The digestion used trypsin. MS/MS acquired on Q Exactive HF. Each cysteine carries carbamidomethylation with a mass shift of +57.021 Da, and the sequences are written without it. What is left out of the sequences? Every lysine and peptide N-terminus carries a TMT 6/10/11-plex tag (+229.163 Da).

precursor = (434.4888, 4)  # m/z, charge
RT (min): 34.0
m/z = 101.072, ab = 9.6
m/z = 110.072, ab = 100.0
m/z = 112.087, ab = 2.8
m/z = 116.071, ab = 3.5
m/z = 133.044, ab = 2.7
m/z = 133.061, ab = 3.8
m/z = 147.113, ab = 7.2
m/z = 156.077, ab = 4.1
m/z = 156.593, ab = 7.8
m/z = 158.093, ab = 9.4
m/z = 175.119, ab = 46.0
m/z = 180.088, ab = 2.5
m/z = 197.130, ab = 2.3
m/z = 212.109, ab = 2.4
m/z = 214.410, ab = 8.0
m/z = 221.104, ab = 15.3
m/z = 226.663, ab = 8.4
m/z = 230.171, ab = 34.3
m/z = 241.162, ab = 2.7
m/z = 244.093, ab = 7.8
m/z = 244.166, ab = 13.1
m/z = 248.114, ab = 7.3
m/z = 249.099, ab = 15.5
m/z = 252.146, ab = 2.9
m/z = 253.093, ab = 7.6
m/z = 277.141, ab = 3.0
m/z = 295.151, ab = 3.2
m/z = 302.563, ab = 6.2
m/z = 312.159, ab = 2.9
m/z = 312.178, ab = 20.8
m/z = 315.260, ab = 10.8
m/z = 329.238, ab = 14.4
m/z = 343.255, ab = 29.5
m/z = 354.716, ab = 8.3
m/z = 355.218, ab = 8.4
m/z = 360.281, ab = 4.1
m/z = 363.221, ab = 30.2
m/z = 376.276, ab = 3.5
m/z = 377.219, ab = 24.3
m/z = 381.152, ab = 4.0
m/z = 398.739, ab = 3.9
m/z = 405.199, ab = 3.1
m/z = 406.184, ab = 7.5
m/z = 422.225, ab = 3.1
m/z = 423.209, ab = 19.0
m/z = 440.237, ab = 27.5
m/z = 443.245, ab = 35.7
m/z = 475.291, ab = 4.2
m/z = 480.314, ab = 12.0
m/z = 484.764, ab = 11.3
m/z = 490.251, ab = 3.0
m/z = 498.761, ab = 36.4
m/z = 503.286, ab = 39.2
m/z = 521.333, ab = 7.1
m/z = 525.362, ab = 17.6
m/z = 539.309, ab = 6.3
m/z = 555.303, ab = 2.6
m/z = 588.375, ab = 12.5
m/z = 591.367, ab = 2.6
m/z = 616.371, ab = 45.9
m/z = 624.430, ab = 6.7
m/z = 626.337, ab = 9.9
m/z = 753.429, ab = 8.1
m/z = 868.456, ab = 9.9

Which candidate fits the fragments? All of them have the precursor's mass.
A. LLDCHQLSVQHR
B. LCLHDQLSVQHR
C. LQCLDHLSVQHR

B - LCLHDQLSVQHR.

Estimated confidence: 0.99
Interpreted peaks:
175.119 → y1
312.178 → y2
156.593 → y2^2
440.237 → y3
539.309 → y4
626.337 → y5
343.255 → b1
503.286 → b2
616.371 → b3
753.429 → b4
377.219 → b4^2
868.456 → b5
498.761 → b6^2
555.303 → b7^2
158.093 → y1-NH3
295.151 → y2-NH3
422.225 → y3-H2O
423.209 → y3-NH3
212.109 → y3-NH3^2
490.251 → b6-NH3^2
315.260 → a1
475.291 → a2
588.375 → a3
244.093 → DQ internal
253.093 → HD internal
381.152 → HDQ internal
101.072 → immonium Q
110.072 → immonium H
112.087 → immonium R-NH3
133.044 → immonium C(cam)
230.171 → cleaved tag